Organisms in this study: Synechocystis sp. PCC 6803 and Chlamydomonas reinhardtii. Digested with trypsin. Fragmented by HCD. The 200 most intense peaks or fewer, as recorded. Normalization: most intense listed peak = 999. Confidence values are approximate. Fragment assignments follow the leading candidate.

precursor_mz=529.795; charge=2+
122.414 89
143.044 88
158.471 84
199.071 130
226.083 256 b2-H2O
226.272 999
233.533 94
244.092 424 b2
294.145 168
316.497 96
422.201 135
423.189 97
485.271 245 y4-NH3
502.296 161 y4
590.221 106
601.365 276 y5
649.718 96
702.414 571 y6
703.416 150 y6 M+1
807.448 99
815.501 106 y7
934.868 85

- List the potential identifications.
  ENITVQQVK
Confidence in the match: 0.99
Other possibilities: none found

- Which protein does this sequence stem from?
  Coatomer subunit delta (CHLRE_02g089100v5, A8I901, Chlamydomonas reinhardtii), residues 123 to 131.

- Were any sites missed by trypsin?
  Count: 0.